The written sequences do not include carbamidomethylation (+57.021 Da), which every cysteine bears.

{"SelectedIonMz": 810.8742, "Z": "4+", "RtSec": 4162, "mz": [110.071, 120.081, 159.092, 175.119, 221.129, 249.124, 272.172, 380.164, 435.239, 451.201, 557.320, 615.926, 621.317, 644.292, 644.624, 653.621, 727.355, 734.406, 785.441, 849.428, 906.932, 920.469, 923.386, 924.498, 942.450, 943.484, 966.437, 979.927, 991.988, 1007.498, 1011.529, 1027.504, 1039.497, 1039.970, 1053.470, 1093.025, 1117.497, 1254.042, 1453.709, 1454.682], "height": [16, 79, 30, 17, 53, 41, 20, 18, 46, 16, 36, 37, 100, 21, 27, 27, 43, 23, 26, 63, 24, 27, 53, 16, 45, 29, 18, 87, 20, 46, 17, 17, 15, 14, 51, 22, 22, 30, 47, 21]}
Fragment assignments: [(175.119, "y1"), (435.239, "y3"), (621.317, "y4"), (734.406, "y5"), (849.428, "y6"), (920.469, "y7"), (1007.498, "y8"), (923.386, "b15^2+"), (615.926, "b15^3+"), (979.927, "b16^2+"), (653.621, "b16^3+"), (1053.470, "b17^2+"), (1117.497, "b18^2+"), (1254.042, "b21^2+"), (557.320, "y4-64"), (110.071, "immonium H"), (120.081, "immonium F"), (159.092, "immonium W")]
Shortlist:
- DFVHQHFGSDVHYM[+15.9949]ELFQSADIWLM[+15.9949]R, probability 90%
Molecular formula: C147H206N38O42S2 | Theoretical neutral mass: 3239.4593 Da | Error: +2.6 ppm | Matched intensity: 58% | Bond coverage: 10 of 25 | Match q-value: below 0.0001 | Precursor neutral mass: 3239.468 Da | Order not shown by the fragments: D1-E15, L24-M25

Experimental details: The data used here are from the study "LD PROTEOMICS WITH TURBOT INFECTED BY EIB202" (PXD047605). The specimen is from Scophthalmus maximus. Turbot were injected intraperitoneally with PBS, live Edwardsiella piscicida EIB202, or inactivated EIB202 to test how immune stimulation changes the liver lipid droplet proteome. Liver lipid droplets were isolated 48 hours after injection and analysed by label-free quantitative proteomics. The sample: material: liver lipid droplets; time: 48 hours post-injection; treatment: PBS injection (control). The peptides come from proteins digested with trypsin. Mass spectrometer: Q Exactive HF. Fragmentation method: HCD.